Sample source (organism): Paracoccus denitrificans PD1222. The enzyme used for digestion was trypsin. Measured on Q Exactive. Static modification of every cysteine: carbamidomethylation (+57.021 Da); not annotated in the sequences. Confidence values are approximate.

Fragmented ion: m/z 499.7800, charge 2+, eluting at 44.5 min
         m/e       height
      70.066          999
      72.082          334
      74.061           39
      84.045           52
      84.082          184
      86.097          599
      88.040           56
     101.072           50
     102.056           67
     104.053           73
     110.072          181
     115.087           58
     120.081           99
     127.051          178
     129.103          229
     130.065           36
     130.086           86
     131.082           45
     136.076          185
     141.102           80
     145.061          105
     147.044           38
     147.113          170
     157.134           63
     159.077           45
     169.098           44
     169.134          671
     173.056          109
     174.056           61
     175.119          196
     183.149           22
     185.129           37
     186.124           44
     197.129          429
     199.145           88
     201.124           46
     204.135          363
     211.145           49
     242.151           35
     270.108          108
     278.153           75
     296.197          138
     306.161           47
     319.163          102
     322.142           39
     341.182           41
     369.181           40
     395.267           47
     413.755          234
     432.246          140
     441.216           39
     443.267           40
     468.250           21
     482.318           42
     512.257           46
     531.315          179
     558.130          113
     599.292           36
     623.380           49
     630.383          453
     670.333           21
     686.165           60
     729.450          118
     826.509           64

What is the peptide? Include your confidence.
GDPVVVLDGK (confidence 99%)

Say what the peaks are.
m/z 70.066: Imm-P
m/z 72.082: Imm-V
m/z 84.082: Imm-K-NH3
m/z 86.097: Imm-L/I
m/z 88.040: Imm-D
m/z 129.103: y1-H2O
m/z 130.086: y1-NH3
m/z 145.061: a2
m/z 147.113: y1
m/z 169.134: internal-PV-CO
m/z 173.056: b2
m/z 186.124: y2-H2O
m/z 197.129: internal-PV
m/z 199.145: internal-VV
m/z 204.135: y2
m/z 270.108: b3
m/z 296.197: internal-PVV
m/z 319.163: y3
m/z 341.182: a4
m/z 369.181: b4
m/z 395.267: internal-PVVV
m/z 413.755: y8^2+
m/z 432.246: y4
m/z 468.250: b5
m/z 531.315: y5
m/z 623.380: internal-PVVVLD
m/z 630.383: y6
m/z 729.450: y7
m/z 826.509: y8

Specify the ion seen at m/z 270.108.
That's b3 at m/z 270.108, in other words the first 3 residues (GDP), charge 1+.

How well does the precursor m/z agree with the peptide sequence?
Calculation gives m/z 499.7795, hence an error of +1.0 ppm.

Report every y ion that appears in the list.
y1, y2, y3, y4, y5, y6, y7 and y8.

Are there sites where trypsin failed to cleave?
No.